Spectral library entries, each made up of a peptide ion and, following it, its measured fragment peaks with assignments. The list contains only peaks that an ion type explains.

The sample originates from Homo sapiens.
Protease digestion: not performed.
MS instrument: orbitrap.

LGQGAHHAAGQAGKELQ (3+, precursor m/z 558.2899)
130.051|0.44 <y1-NH3>
147.077|0.68 <y1>
171.113|0.25 <b2>
574.322|0.40 <y5>
645.357|0.45 <y6>
687.850|0.51 <y14 2+>
780.390|1.00 <y16 2+>
830.439|0.43 <y8>
1356.674|0.27 <y14-H2O>
1395.687|0.49 <b15-H2O>
1413.704|1.00 <b15>
Assignment confidence: firm, 99%

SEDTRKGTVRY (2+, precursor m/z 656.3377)
189.087|0.03 <a2>
217.083|0.02 <b2>
321.156|0.02 <y2-NH3>
440.263|0.02 <y7 2+>
481.782|0.01 <y8-H2O 2+>
482.274|0.06 <y8-NH3 2+>
490.786|1.00 <y8 2+>
539.786|0.03 <y9-NH3 2+>
548.299|0.16 <y9 2+>
557.287|0.03 <b10-NH3 2+>
589.259|0.02 <b5>
595.319|0.06 <y5>
647.334|0.12 <precursor-H2O 2+>
647.823|0.30 <precursor-NH3 2+>
723.417|0.07 <y6>
875.429|0.01 <b8>
974.490|0.02 <b9>
1078.560|0.01 <y9-NH3>
1130.594|0.25 <b10>
Assignment confidence: firm, 99%